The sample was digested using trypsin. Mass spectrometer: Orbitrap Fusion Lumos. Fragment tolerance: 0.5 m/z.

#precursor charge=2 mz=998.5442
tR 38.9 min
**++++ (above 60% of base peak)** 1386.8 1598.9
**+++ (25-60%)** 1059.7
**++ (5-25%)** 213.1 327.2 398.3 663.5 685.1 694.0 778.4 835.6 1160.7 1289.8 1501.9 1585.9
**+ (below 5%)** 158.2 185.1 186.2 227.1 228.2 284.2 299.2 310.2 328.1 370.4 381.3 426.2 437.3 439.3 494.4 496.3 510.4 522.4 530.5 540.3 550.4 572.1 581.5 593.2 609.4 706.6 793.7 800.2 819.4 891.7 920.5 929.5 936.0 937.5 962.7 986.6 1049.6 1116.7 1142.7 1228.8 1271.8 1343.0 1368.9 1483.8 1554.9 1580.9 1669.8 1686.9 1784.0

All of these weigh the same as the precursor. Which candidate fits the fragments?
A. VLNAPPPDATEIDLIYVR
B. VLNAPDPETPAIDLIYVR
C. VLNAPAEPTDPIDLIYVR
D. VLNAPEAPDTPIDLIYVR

VLNAPDPETPAIDLIYVR, choice B. Number of matched b and y ions: 14 for A, 22 for B, 14 for C and 14 for D.

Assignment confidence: firm, 99%
Labelled peaks: 185.1 = a2, 213.1 = b2, 299.2 = a3, 310.2 = b3-NH3, 327.2 = b3, 370.4 = a4, 381.3 = b4-NH3, 398.3 = b4, 437.3 = y3, 530.5 = y9^2, 550.4 = y4, 593.2 = b6-NH3, 663.5 = y5, 685.1 = y12-H2O^2, 694.0 = y12^2, 778.4 = y6, 800.2 = y14^2, 819.4 = b8-NH3, 835.6 = y15^2, 891.7 = y7, 920.5 = b9-NH3, 937.5 = b9, 962.7 = y8, 1059.7 = y9, 1142.7 = y10-H2O, 1160.7 = y10, 1271.8 = y11-H2O, 1289.8 = y11, 1368.9 = y12-H2O, 1386.8 = y12, 1483.8 = y13-H2O, 1501.9 = y13, 1580.9 = y14-H2O, 1598.9 = y14, 1669.8 = y15, 1784.0 = y16